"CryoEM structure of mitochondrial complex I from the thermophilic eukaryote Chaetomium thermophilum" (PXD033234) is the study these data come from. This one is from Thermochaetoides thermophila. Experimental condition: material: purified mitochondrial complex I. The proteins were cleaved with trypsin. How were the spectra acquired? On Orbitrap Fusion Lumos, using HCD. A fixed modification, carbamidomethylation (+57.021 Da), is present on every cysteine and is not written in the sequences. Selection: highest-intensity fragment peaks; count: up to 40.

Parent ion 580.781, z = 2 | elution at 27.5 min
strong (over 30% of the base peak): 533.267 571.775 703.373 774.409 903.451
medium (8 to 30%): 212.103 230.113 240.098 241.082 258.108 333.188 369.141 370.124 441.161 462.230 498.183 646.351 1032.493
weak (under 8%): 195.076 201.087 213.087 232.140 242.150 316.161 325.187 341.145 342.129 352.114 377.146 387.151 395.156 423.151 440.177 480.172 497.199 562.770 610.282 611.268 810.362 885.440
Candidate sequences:
1) QEEAGLAETGR - very high
Modifications: none
Elemental formula: C46H77N15O20
Intensity explained: 90%
Bonds covered: 9 of 10
Measured neutral mass: 1159.547 Da
Order not fixed by the main ion series: G10-R11
Explained peaks:
m/z 201.087: internal-EA
m/z 230.113: a2
m/z 232.140: y2
m/z 240.098: b2-H2O
m/z 241.082: b2-NH3
m/z 242.150: internal-AGL
m/z 258.108: b2
m/z 316.161: y3-NH3
m/z 333.188: y3
m/z 369.141: b3-H2O
m/z 370.124: b3-NH3
m/z 387.151: b3
m/z 440.177: b4-H2O
m/z 441.161: b4-NH3
m/z 462.230: y4
m/z 497.199: b5-H2O
m/z 498.183: b5-NH3
m/z 533.267: y5
m/z 571.775: precursor-H2O++
m/z 610.282: b6-H2O
m/z 611.268: b6-NH3
m/z 646.351: y6
m/z 703.373: y7
m/z 774.409: y8
m/z 810.362: b8-H2O
m/z 885.440: y9-H2O
m/z 903.451: y9
m/z 1032.493: y10